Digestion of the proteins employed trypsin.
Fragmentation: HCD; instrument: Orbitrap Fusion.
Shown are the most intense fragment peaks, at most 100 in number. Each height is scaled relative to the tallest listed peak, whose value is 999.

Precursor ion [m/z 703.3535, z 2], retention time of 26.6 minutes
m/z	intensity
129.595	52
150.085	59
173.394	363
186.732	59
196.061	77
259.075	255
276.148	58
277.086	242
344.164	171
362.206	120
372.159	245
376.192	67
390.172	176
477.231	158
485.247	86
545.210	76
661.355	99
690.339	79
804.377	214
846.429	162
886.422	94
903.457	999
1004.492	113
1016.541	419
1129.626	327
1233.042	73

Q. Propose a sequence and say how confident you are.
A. EM(+15.99)ILGGQAIDSQK
ID confidence: 99%

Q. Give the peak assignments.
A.
259.075	b2-H2O
277.086	b2
362.206	y3
372.159	b3-H2O
390.172	b3
477.231	y4
485.247	b4-H2O
661.355	y6
846.429	y8
886.422	y9-NH3
903.457	y9
1016.541	y10
1129.626	y11

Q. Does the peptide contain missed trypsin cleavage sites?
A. No.

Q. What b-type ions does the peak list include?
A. b2 and b3.